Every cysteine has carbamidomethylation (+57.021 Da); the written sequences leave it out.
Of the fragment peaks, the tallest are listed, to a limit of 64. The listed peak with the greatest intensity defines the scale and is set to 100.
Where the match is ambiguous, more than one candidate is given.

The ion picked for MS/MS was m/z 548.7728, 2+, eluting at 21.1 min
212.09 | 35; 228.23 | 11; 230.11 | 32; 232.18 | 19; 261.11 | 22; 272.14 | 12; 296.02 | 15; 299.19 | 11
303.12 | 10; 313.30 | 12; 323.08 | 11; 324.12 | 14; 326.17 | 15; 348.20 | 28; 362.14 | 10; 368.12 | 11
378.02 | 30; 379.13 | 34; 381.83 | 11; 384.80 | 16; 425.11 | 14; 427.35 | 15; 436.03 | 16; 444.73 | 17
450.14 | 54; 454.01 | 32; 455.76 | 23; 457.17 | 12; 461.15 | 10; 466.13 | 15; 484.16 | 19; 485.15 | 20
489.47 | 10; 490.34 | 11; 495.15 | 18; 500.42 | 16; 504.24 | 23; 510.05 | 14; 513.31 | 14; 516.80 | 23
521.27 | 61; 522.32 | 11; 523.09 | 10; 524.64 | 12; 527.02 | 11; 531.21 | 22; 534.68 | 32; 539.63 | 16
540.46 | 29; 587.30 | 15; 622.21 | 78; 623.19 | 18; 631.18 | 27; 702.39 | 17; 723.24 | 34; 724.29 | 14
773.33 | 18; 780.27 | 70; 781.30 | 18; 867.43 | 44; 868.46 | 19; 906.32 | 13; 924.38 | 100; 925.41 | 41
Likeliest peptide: ATGSGTTAAFGR
Confidence in the match: confident, 99%
Other contenders: none close
Mods: none
Elemental formula: C45H73N15O17
Share of listed intensity explained: 51%
Backbone bonds with an ion: 10 of 11
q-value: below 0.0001
Protein: Putative niacin/nicotinamide transporter NiaP (niaP, O34691)
Order not fixed by the main ion series: G11-R12
Annotation:
212.09 | 35 (b3-H2O); 228.23 | 11 (unassigned); 230.11 | 32 (b3); 232.18 | 19 (y2); 261.11 | 22 (unassigned); 272.14 | 12 (unassigned); 296.02 | 15 (unassigned); 299.19 | 11 (b4-H2O)
303.12 | 10 (unassigned); 313.30 | 12 (unassigned); 323.08 | 11 (unassigned); 324.12 | 14 (unassigned); 326.17 | 15 (unassigned); 348.20 | 28 (unassigned); 362.14 | 10 (y3-NH3 or y7^2+); 368.12 | 11 (unassigned)
378.02 | 30 (unassigned); 379.13 | 34 (y3); 381.83 | 11 (unassigned); 384.80 | 16 (unassigned); 425.11 | 14 (unassigned); 427.35 | 15 (unassigned); 436.03 | 16 (unassigned); 444.73 | 17 (unassigned)
450.14 | 54 (y4); 454.01 | 32 (unassigned); 455.76 | 23 (unassigned); 457.17 | 12 (b6-H2O); 461.15 | 10 (unassigned); 466.13 | 15 (unassigned); 484.16 | 19 (unassigned); 485.15 | 20 (unassigned)
489.47 | 10 (unassigned); 490.34 | 11 (unassigned); 495.15 | 18 (unassigned); 500.42 | 16 (unassigned); 504.24 | 23 (unassigned); 510.05 | 14 (unassigned); 513.31 | 14 (y11^2+); 516.80 | 23 (unassigned)
521.27 | 61 (y5); 522.32 | 11 (y5 13C); 523.09 | 10 (unassigned); 524.64 | 12 (unassigned); 527.02 | 11 (unassigned); 531.21 | 22 (unassigned); 534.68 | 32 (unassigned); 539.63 | 16 (precursor-H2O^2+)
540.46 | 29 (unassigned); 587.30 | 15 (unassigned); 622.21 | 78 (y6); 623.19 | 18 (y6 13C); 631.18 | 27 (unassigned); 702.39 | 17 (unassigned); 723.24 | 34 (y7); 724.29 | 14 (y7 13C)
773.33 | 18 (unassigned); 780.27 | 70 (y8); 781.30 | 18 (y8 13C); 867.43 | 44 (y9); 868.46 | 19 (y9 13C); 906.32 | 13 (unassigned); 924.38 | 100 (y10); 925.41 | 41 (y10 13C)

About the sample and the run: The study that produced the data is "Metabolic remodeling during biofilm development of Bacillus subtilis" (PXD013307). The sample was taken from Bacillus subtilis subsp. subtilis NCIB 3610 = ATCC 6051 = DSM 10. The peptides result from digestion with trypsin. Frag. method: HCD. Fragment m/z values are accurate only to about 0.5.